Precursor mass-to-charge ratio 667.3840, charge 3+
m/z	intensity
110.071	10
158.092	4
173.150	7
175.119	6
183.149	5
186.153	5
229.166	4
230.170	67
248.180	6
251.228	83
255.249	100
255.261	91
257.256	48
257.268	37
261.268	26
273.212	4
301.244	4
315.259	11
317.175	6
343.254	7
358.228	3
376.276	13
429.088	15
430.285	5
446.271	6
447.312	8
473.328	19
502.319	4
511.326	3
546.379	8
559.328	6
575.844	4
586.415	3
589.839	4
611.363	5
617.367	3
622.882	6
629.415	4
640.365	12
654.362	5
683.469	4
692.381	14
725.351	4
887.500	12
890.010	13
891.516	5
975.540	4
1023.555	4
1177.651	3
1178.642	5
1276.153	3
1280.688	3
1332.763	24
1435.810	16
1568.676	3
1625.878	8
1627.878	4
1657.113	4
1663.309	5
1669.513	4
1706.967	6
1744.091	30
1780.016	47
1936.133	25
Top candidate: [TMT6plex]-LSFDK[TMT6plex]EEM[Oxidation]VAK[TMT6plex]
Probability: 0.90
Theoretical neutral mass: 1999.1268 Da | Precursor error: +1.7 ppm | Explained intensity: 17% | Bonds covered: 8 of 10 | Source protein: Transaldolase (A0A3Q2DC91) | Residues: 112-122 | Stretches of unproven order: F3-D4, K5-E6
Peaks accounted for: tag ion = 230.170, b4 = 692.381, y1 = 376.276, y6-CH4SO = 887.500, a1 = 315.259, y2 = 447.312, y3 = 546.379, b1 = 343.254, b2 = 430.285, b7²⁺ = 654.362, b6²⁺ = 589.839, y4-CH4SO = 629.415

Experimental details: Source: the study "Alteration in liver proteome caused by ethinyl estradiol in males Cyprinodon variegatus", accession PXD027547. In terms of species, the sample is from Cyprinodon variegatus. The proteins were cleaved with trypsin. MS/MS acquired on LTQ Orbitrap Elite.